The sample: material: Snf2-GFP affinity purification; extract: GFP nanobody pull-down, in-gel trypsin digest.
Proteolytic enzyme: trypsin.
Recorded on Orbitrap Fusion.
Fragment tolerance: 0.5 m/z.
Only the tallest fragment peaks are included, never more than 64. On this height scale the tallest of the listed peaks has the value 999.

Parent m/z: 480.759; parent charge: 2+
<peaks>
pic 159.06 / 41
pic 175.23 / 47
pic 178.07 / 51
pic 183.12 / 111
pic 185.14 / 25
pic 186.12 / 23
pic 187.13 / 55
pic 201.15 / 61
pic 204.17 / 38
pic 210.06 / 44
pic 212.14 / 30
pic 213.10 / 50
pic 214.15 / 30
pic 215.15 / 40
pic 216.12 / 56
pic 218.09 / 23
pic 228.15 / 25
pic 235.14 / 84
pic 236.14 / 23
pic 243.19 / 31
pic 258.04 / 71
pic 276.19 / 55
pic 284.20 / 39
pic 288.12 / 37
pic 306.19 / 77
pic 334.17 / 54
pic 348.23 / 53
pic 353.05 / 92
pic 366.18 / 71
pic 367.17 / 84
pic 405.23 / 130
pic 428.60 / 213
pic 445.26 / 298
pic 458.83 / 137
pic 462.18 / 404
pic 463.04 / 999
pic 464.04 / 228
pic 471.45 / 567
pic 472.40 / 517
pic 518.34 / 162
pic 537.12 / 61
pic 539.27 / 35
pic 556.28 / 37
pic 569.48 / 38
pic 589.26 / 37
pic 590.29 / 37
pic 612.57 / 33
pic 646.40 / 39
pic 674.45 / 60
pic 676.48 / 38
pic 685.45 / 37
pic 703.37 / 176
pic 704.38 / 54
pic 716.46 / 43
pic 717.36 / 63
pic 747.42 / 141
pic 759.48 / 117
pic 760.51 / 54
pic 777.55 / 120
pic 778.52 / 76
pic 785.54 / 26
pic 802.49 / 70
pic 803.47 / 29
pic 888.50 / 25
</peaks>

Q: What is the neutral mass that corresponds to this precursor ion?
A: 959.503 Da, found by subtracting 1.00728 from the m/z and multiplying the difference by 2.

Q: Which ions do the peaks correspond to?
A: 159.06: b(2) | 276.19: y(2) | 405.23: y(3) | 445.26: y(7)^2 | 471.45: prec-H2O^2 | 539.27: b(5)-NH3 | 556.28: b(5) | 674.45: y(5) | 685.45: b(6) | 802.49: y(6) | 803.47: y(6) isotope

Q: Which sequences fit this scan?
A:
1. ASQLRT[Formyl]EK, 0.85

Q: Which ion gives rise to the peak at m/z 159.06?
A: m/z 159.06 is identified as b(2), representing the first 2 residues (AS), charge 1+.

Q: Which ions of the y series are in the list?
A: y2, y3, y5, y6 and y7.

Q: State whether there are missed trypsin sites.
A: Yes, 1; the enzyme did not cut after R5.

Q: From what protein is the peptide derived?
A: ARF guanine-nucleotide exchange factor 1 (GEA1, P47102), residues 1315 to 1322.